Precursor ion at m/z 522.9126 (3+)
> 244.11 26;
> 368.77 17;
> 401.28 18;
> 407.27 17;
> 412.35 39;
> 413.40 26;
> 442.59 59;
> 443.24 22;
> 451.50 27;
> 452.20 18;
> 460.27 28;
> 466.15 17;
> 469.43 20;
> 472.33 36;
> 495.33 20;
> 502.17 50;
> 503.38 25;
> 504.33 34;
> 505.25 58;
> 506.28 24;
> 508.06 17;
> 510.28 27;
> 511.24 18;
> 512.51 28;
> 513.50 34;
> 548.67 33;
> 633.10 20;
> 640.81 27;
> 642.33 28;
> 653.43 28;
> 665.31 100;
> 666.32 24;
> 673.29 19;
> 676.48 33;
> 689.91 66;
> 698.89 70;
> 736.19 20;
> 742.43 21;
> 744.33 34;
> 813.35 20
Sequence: no peptide assigned
Measured neutral mass: 1565.716 Da

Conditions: Proteins were subjected to digestion with trypsin. The instrument in this experiment was LTQ Orbitrap Velos. Fragment masses are of low resolution, good to about 0.5 m/z.